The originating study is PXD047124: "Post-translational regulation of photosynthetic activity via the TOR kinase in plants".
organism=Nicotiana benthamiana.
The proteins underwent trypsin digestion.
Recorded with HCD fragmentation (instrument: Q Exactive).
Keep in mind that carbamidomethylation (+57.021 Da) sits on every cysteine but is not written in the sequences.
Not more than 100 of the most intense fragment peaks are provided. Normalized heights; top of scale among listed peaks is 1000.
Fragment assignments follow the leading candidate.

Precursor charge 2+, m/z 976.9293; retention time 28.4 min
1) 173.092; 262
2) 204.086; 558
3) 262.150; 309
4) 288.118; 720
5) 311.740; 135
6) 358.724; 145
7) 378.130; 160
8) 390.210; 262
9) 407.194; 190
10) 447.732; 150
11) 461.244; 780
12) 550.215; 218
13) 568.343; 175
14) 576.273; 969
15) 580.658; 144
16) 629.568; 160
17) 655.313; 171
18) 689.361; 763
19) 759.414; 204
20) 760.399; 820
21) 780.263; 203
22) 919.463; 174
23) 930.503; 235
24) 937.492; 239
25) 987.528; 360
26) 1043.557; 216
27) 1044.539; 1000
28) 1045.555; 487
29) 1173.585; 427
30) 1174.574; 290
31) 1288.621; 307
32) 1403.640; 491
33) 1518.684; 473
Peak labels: 173.092 = b2; 262.150 = y2; 288.118 = b3; 378.130 = int. DFD; 390.210 = y3; 461.244 = y4; 550.215 = b5; 576.273 = y5; 689.361 = y6; 760.399 = y7; 780.263 = b7; 930.503 = y9; 987.528 = y10; 1044.539 = y11; 1173.585 = y12; 1288.621 = y13; 1403.640 = y14; 1518.684 = y15
Likeliest peptide: TADFDDDEGGGLALN[Deamidated]AQSR - 98%
Modifications: deamidation on N15
Elemental formula: C79H121N23O35
Monoisotopic mass: 1951.8395 Da
Share of listed intensity explained: 72%
Precursor neutral mass: 1951.844 Da
Order taken from the database: T1-A2, G11-L12, S18-R19